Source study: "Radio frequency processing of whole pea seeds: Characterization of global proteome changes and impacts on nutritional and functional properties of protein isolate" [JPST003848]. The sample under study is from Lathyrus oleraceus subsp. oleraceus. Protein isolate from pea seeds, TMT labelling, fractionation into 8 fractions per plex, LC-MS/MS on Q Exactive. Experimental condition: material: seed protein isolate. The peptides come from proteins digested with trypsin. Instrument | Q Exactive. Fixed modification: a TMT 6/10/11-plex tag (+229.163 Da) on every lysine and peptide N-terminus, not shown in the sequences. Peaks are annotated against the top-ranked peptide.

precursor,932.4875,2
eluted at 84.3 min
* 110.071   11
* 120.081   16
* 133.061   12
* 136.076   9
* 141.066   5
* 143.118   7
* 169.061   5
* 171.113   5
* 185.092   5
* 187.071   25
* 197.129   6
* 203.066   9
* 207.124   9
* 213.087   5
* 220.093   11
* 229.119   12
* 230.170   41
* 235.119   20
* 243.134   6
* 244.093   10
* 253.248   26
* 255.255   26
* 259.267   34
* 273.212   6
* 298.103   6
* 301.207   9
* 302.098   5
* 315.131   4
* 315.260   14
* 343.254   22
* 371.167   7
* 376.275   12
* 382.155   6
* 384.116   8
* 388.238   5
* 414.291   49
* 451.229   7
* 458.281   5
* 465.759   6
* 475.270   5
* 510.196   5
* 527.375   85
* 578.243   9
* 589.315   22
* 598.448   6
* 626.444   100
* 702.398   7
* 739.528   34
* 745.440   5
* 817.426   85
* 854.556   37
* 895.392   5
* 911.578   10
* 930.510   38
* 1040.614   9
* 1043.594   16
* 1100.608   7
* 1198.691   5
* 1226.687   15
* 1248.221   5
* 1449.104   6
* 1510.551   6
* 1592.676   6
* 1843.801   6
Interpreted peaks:
- y1, 133.061
- b1, 301.207
- b2, 388.238
- b3, 475.270
- b4, 589.315
- b5, 702.398
- b6, 817.426
- b7, 930.510
- b8, 1043.594
- b9, 1100.608
- y2-H2O, 244.093
- y3-H2O, 315.131
- a1, 273.212
- F immonium, 120.081
- tag ion, 230.170
Top candidate: ASSNLDLLGFGINAEN
How sure: 0.99
Chemical formula: C78[13C]4H131N20[15N]O28
Theoretical neutral mass: 1862.9577 Da
Mass error: +1.5 ppm
Cleavages seen: 10 of 15
Specificity: one end was not made by the enzyme